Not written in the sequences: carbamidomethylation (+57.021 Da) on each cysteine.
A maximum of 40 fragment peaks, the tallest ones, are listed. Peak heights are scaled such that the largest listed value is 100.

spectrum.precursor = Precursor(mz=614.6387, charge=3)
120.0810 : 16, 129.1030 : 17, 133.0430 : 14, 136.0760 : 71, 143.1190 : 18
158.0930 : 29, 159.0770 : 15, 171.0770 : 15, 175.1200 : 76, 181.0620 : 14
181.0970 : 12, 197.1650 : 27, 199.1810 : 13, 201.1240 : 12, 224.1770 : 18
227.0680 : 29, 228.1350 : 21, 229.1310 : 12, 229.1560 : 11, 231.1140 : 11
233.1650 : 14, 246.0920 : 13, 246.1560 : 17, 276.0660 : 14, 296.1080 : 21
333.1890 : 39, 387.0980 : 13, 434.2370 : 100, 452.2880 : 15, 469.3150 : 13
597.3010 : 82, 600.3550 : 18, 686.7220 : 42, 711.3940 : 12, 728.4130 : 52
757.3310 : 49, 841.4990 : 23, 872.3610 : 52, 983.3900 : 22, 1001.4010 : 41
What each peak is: y4+ = 434.2370 | y5+ = 597.3010 | y1+ = 175.1200 | immonium Y = 136.0760 | y7+ = 872.3610 | b7+ = 728.4130 | y6+ = 757.3310 | y8+ = 1001.4010 | y3+ = 333.1890 | y1-NH3+ = 158.0930 | b8+ = 841.4990 | y8-H2O+ = 983.3900 | LN internal = 228.1350 | b5+ = 600.3550 | b2-H2O+ = 224.1770 | y2+ = 246.1560 | SA internal = 159.0770 | b4-NH3+ = 452.2880 | DC internal = 276.0660 | immonium C(cam) = 133.0430 | NM internal = 246.0920 | b4+ = 469.3150 | b7-NH3+ = 711.3940 | y2-NH3+ = 229.1310
Putative peptide: KLLNMAGIEDCYTSAR - confident, 99%
Mods: only the fixed ones | Chemical formula: C77H128N22O26S2 | Theoretical neutral mass: 1840.8812 Da | Mass error: +7.1 ppm | Share of listed intensity explained: 74% | Organism: Mytilus galloprovincialis | Precursor neutral mass: 1840.894 Da | Residues the ladder does not order: K1-N4, A6-G7

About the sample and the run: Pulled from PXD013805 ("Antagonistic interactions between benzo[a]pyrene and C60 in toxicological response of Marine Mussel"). The sample originates from Mytilus galloprovincialis. Marine mussels were exposed for 3 days to benzo[a]pyrene, fullerene (nC60) or mixtures of benzo[a]pyrene with 1 mg/L nC60, against a DMSO vehicle control, to study the interaction of the two contaminants. Label-free shotgun proteomics of digestive gland tissue (3 pooled mussels per replicate) was used alongside DNA damage biomarkers and chemical uptake measurements. Sample details: material: digestive gland. The protease here was trypsin. Spectra were acquired on LTQ Orbitrap Velos.